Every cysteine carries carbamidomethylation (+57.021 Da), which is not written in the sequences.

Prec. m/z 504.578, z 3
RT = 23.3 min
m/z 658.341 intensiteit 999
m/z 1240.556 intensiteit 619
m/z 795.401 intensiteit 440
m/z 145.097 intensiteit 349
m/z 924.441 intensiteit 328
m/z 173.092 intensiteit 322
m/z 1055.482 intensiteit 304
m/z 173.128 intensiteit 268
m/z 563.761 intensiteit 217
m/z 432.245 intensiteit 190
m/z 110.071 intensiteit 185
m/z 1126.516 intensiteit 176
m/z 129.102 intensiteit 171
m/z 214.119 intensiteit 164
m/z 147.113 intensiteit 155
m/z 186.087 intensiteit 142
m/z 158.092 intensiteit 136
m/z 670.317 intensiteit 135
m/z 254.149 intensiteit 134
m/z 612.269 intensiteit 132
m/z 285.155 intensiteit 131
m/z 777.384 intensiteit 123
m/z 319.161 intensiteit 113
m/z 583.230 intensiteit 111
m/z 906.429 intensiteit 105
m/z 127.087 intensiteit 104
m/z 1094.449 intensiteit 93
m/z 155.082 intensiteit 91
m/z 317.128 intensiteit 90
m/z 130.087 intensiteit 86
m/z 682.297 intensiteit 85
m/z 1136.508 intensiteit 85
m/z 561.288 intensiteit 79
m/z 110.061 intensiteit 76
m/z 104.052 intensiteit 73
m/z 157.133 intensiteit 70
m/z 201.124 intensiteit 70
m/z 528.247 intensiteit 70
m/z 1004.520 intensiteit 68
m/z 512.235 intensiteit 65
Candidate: ATVNAMEHPELGDK (secure)
Modifications: none | Backbone bonds with an ion: 11 of 13 | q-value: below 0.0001 | Taxon: Sordaria macrospora | Neutral mass: 1510.712 Da | Residues whose order the peaks leave open: A1-T2, G12-D13
Marked peaks: 147.113: y1 +K, 319.161: y3 +GD, 432.245: y4 +L, 561.288: y5 +E, 658.341: y6 +P, 795.401: y7 +H, 924.441: y8 +E, 1055.482: y9 +M, 528.247: y9++, 1126.516: y10 +A, 563.761: y10++, 1240.556: y11 +N, 670.317: y12++ +V, 173.092: b2 +AT, 129.102: y1-H2O, 130.087: y1-NH3, 777.384: y7-H2O, 906.429: y8-H2O, 612.269: y11-NH3++, 155.082: b2-H2O, 254.149: b3-H2O, 145.097: a2, 158.092: NA-CO internal, 173.128: TV-CO internal, 186.087: NA internal, 201.124: TV internal, 214.119: VN internal, 285.155: VNA internal, 317.128: NAM internal, 512.235: PELGD internal, 104.052: Imm-M, 110.071: Imm-H

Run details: The sample comes from Sordaria macrospora. Recorded for this sample: strain: R19027 (wild type); genotype: wild type; genome: PRJNA391581; material: mycelium; time: 7 days; medium: BMM liquid medium; method: trypsin digestion, pH 8. The enzyme used for digestion was trypsin.